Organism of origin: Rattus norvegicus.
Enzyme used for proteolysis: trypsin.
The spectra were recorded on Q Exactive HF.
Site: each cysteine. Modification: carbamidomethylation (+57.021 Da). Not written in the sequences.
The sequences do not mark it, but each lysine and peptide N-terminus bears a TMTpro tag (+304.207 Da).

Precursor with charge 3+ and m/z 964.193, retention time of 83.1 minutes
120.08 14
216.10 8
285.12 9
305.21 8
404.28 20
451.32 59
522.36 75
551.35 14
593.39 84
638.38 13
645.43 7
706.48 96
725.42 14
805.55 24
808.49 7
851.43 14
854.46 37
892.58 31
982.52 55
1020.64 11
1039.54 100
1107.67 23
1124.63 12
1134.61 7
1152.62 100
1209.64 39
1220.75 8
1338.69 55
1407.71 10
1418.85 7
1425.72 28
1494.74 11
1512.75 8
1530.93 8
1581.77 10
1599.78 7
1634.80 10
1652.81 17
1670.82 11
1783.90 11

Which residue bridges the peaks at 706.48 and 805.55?
The difference is 99.07, which corresponds to valine (V), residue mass 99.07.

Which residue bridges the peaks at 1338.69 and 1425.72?
A difference of 87.03 is observed; it matches serine (S), residue mass 87.03.

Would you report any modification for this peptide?
No, nothing to report.

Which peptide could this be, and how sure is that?
VFSSEQGLGESSSALSQSVIAAK
Confidence: secure, 99%

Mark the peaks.
451.32 = y1; 522.36 = y2; 593.39 = y3; 706.48 = y4; 805.55 = y5; 892.58 = y6; 1020.64 = y7; 1107.67 = y8; 1220.75 = y9; 404.28 = b1; 551.35 = b2; 638.38 = b3; 725.42 = b4; 854.46 = b5; 982.52 = b6; 1039.54 = b7; 1152.62 = b8; 1209.64 = b9; 1338.69 = b10; 1425.72 = b11; 1512.75 = b12; 1599.78 = b13; 1670.82 = b14; 1783.90 = b15; 1134.61 = b8-H2O; 1407.71 = b11-H2O; 1494.74 = b12-H2O; 1581.77 = b13-H2O; 1652.81 = b14-H2O; 1124.63 = a8; 216.10 = internal SQ; 120.08 = Imm-F; 305.21 = tag ion